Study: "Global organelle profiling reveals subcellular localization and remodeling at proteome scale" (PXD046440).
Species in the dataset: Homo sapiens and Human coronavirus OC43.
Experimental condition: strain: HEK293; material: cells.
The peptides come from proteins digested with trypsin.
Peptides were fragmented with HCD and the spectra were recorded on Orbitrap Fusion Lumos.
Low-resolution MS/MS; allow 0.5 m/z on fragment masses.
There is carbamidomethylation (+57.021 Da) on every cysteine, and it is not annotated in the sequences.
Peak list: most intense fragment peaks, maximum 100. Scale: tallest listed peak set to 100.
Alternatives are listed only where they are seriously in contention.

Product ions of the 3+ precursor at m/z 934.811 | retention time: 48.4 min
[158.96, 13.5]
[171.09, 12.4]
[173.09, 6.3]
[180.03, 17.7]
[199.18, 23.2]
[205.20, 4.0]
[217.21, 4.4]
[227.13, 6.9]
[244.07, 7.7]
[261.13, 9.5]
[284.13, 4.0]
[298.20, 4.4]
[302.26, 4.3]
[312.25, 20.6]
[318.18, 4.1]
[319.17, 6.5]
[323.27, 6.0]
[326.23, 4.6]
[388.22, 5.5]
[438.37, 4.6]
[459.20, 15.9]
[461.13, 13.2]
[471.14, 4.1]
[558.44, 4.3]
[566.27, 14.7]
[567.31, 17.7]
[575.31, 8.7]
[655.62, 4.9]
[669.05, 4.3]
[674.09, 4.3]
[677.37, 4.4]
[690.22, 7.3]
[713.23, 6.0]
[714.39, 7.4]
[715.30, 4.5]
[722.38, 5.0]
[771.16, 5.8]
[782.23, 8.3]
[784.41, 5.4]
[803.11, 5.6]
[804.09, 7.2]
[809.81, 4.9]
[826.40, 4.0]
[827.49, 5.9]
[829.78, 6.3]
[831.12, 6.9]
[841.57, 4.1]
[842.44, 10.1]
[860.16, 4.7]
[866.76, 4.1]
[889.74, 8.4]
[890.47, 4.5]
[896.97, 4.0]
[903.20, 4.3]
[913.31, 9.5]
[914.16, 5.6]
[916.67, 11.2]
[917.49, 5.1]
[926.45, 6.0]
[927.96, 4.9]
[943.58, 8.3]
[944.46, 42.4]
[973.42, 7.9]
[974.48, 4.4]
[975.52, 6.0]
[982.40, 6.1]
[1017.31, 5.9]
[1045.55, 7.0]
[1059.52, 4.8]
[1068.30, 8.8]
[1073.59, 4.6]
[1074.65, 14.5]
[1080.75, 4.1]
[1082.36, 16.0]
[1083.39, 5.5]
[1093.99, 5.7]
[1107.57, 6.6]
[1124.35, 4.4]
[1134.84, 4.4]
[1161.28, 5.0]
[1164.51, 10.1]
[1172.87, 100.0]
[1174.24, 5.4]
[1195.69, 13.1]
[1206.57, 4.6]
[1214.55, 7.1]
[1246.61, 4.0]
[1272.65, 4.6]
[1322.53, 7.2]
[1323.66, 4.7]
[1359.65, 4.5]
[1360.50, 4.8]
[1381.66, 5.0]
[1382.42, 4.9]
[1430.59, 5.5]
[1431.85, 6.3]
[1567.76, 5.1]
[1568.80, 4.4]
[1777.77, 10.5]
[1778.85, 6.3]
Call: VVLM(ox)PVNAGQPLHASNIELLDNPGCK, 99%
Chemical formula: C121H200N34O38S2
From protein: Inositol 1,4,5-trisphosphate-gated calcium channel ITPR2 (ITPR2, Q14571)
Residues: 182-207
Species: Homo sapiens
Observed mass: 2801.411 Da
Residues the ladder does not order: N7-Q10, P11-L12, N16-I17, P23-K26
Fragment matches:
171.09: a2
199.18: b2
312.25: b3
459.20: b4
461.13: y4
575.31: y5
690.22: y6
722.38: b14 2+
782.23: y22 3+
784.41: y14 2+
889.74: y16 2+
916.67: y8
917.49: y8 13C
944.46: b18 2+
1045.55: y9
1074.65: y20 2+
1124.35: y21 2+
1172.87: y22 2+
1272.65: y11
1359.65: y12
1430.59: y13
1567.76: y14
1568.80: y14 13C
1777.77: y16
1778.85: y16 13C